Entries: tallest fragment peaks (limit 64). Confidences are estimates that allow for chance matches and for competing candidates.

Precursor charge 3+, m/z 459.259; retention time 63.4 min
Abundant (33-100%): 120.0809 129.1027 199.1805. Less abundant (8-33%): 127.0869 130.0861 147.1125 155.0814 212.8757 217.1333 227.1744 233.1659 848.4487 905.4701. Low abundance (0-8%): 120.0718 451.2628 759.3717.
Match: LLFPGPAKEFEK
Chance of being right: 90%
PTMs: none
Monoisotopic mass: 1374.7547 Da
Matched intensity: 88%
Precursor neutral mass: 1374.755 Da
Order not shown by the fragments: F3-P4, P6-E11
Fragment matches: 147.1125 [y1]; 848.4487 [y7]; 905.4701 [y8]; 227.1744 [b2]; 129.1027 [y1-H2O]; 130.0861 [y1-NH3]; 199.1805 [a2]; 127.0869 [internal PG-CO]; 155.0814 [internal PG]; 451.2628 [internal PGPAK]; 120.0809 [Imm-F]

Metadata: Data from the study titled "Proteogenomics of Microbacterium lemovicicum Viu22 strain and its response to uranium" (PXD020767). The material is from Microbacterium sp. LEw-1055. The sample: strain: Viu22. Proteins were digested with trypsin. Acquisition was done on Q Exactive HF.